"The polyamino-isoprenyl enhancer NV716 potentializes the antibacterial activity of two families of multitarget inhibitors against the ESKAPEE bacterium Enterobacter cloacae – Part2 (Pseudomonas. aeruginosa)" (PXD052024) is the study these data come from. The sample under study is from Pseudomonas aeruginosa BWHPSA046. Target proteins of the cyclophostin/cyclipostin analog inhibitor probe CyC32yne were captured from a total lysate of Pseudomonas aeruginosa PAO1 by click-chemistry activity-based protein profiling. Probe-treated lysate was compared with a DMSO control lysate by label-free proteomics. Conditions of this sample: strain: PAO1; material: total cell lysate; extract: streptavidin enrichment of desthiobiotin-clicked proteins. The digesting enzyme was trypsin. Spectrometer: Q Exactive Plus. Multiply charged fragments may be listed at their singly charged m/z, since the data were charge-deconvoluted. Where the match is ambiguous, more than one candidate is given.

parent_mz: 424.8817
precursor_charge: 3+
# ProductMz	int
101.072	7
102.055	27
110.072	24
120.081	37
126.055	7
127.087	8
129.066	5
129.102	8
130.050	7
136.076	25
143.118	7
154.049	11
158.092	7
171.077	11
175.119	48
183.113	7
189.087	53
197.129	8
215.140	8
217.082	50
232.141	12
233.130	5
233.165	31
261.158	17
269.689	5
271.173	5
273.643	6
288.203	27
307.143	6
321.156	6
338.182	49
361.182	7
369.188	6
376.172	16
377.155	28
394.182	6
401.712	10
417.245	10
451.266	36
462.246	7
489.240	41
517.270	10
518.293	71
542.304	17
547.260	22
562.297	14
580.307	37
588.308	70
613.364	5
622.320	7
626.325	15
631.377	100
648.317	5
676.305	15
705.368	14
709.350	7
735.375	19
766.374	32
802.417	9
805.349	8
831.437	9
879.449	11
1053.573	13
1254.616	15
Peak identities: 175.119 y1 +R, 338.182 y2 +Y, 451.266 y3 +L, 580.307 y4 +E, 709.350 y5 +E, 766.374 y6 +G, 879.449 y7 +L, 394.182 b3 +QQH, 158.092 y1-NH3, 321.156 y2-NH3, 562.297 y4-H2O, 376.172 b3-H2O, 377.155 b3-NH3, 547.260 b5-NH3, 273.643 b5-H2O 2+, 676.305 b6-NH3, 805.349 b7-NH3, 101.072 a1, 102.055 imm. E, 110.072 imm. H, 136.076 imm. Y
Sequence: QQHLGEELYR (99%)
Chemical formula: C55H85N17O18
Calculated monoisotopic mass: 1271.6258 Da
Error: -2.0 ppm